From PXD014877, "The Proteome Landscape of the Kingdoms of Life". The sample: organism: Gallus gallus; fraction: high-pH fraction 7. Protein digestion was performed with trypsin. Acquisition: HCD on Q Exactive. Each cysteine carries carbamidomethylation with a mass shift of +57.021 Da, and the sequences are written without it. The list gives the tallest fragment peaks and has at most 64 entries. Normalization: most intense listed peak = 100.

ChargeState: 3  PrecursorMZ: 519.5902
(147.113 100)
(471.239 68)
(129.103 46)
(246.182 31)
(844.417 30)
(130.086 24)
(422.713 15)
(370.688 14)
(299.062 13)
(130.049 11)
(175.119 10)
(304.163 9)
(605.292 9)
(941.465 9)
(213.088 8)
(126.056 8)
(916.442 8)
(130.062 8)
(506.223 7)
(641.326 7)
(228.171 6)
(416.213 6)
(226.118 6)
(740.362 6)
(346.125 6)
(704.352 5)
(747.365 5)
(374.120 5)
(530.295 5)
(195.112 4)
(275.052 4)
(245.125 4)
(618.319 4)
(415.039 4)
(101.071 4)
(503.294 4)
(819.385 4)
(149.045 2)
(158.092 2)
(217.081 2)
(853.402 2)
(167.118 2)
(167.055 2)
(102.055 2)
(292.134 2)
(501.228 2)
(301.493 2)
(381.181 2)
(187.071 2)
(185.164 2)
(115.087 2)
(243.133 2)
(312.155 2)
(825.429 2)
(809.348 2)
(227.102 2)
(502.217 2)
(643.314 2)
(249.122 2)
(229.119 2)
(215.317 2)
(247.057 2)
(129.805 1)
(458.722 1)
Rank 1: no peptide assigned